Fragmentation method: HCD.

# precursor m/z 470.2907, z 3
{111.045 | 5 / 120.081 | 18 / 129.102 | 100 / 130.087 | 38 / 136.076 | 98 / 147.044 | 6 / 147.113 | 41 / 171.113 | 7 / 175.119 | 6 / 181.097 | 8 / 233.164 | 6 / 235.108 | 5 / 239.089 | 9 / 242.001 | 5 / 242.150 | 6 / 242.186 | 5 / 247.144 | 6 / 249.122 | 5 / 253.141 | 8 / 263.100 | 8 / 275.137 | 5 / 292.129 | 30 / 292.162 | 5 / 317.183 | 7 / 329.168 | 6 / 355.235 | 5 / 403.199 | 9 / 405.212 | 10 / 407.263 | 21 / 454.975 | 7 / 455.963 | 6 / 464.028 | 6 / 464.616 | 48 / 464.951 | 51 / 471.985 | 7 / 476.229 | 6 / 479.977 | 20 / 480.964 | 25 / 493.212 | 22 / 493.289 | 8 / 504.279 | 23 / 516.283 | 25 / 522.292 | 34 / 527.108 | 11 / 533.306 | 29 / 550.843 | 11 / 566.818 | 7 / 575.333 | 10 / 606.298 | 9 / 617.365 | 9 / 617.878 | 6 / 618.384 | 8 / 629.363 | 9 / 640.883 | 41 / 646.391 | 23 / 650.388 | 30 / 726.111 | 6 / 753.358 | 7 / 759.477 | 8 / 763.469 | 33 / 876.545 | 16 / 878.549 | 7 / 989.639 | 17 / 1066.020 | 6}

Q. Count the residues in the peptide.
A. Its length is 11 residues.

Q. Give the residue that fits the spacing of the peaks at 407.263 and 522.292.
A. The match is aspartate (D): gap 115.029, residue mass 115.027.

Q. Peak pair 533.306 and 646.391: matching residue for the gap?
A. Observed 113.085, residue mass 113.084, matched to leucine or isoleucine (L/I).

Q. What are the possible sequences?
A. KYQLLLKDFLK
Estimated probability: 0.99

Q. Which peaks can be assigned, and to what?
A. 120.081 [F immonium]; 129.102 [y1-H2O]; 130.087 [y1-NH3]; 136.076 [Y immonium]; 147.113 [y1]; 235.108 [DF-CO internal]; 242.150 [QL internal]; 242.186 [y2-H2O]; 263.100 [DF internal]; 275.137 [b2-NH3]; 292.129 [YQ internal]; 292.162 [b2]; 317.183 [y5-NH3^2]; 355.235 [QLL internal]; 403.199 [b3-NH3]; 405.212 [YQL internal]; 407.263 [y3]; 464.616 [precursor-NH3^3]; 464.951 [precursor-NH3^3 13C]; 493.289 [b8-NH3^2]; 504.279 [y4-H2O]; 516.283 [b4-NH3]; 522.292 [y4]; 533.306 [b4]; 550.843 [y9-NH3^2]; 566.818 [b9-NH3^2]; 575.333 [b9^2]; 629.363 [b5-NH3]; 640.883 [y10^2]; 646.391 [b5]; 650.388 [y5]; 759.477 [b6]; 763.469 [y6]; 876.545 [y7]; 989.639 [y8]

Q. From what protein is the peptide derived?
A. Rho guanine nucleotide exchange factor 25 (ARHGEF25, Q86VW2), residues 297 to 307 (shared; other genes: 1).

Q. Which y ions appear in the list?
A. y1, y3, y4, y5, y6, y7, y8 and y10.

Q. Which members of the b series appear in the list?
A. b2, b4, b5, b6 and b9.

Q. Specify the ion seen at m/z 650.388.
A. At m/z 650.388 the ion is y5, which denotes the last 5 residues (KDFLK), charge 1+.